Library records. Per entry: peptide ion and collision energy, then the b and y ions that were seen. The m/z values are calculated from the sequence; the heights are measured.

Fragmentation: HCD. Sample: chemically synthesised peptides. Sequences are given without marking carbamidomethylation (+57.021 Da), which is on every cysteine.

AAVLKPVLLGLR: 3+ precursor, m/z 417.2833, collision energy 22
143.081	319 (b2)
173.116	4 (y3^2)
175.119	34 (y1)
229.658	151 (y4^2)
242.150	118 (b3)
286.200	43 (y5^2)
288.203	39 (y2)
340.229	17 (b7^2)
345.224	740 (y3)
355.234	48 (b4)
384.261	116 (y7^2)
396.771	30 (b8^2)
448.308	300 (y8^2)
453.313	5 (b9^2)
458.309	631 (y4)
483.329	16 (b5)
504.850	244 (y9^2)
554.384	999 (y10^2)
571.393	127 (y5)
580.382	15 (b6)
589.903	360 (y11^2)
670.461	18 (y6)
679.450	298 (b7)
767.514	574 (y7)
792.534	282 (b8)
895.609	34 (y8)
1008.693	4 (y9)

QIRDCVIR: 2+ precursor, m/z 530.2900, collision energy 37
175.119	999 (y1)
288.203	133 (y2)
466.261	91 (y7^2)
513.278	251 (b4)
547.302	345 (y4)
662.329	216 (y5)
673.309	130 (b5)
772.377	169 (b6)
885.461	143 (b7)

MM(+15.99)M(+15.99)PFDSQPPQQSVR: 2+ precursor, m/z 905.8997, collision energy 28
175.119	36 (y1)
274.187	14 (y2)
279.083	200 (b2)
361.219	66 (y3)
426.119	226 (b3)
489.278	32 (y4)
617.337	11 (y5)
670.240	29 (b5)
693.344	49 (y12^2)
714.389	90 (y6)
766.862	121 (y13^2)
785.267	57 (b6)
811.442	999 (y7)
840.379	14 (y14^2)
872.299	10 (b7)
939.501	77 (y8)
1000.357	138 (b8)
1026.533	137 (y9)
1141.560	66 (y10)
1288.628	26 (y11)
1385.681	278 (y12)
1532.716	34 (y13)

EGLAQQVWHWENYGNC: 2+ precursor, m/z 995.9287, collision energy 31
179.048	999 (y1)
187.071	377 (b2)
293.091	299 (y2)
300.155	435 (b3)
350.113	327 (y3)
1079.400	248 (y8)
1235.596	338 (b10)
1478.681	249 (b12)
1641.745	246 (b13)

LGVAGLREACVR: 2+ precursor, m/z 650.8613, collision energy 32
171.113	219 (b2)
175.119	999 (y1)
270.181	361 (b3)
274.187	56 (y2)
341.218	60 (b4)
395.703	30 (y6^2)
398.240	47 (b5)
434.218	66 (y3)
480.756	125 (y8^2)
505.255	322 (y4)
516.274	96 (y9^2)
565.809	58 (y10^2)
594.319	41 (y11^2)
634.298	271 (y5)
667.425	82 (b7)
790.399	49 (y6)
796.468	134 (b8)
867.505	77 (b9)
1027.535	162 (b10)
1126.604	225 (b11)

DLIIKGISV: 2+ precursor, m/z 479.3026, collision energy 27
118.086	168 (y1)
205.118	329 (y2)
229.118	819 (b2)
318.202	4 (y3)
342.202	274 (b3)
365.247	174 (y7^2)
375.224	21 (y4)
421.789	7 (y8^2)
455.286	57 (b4)
503.319	358 (y5)
583.381	14 (b5)
616.403	999 (y6)
640.403	70 (b6)
729.487	862 (y7)
753.487	126 (b7)
840.519	83 (b8)

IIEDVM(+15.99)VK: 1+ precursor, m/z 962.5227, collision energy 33
147.113	221 (y1)
227.175	655 (b2)
246.181	308 (y2)
356.218	155 (b3)
393.217	699 (y3)
471.245	999 (b4)
492.285	412 (y4)
570.313	382 (b5)
717.349	170 (b6)

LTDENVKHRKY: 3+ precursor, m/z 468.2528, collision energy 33
466.277	89 (y3)
472.775	73 (y7^2)
537.296	260 (y8^2)
594.810	460 (y9^2)
603.336	331 (y4)
645.333	999 (y10^2)
731.431	249 (y5)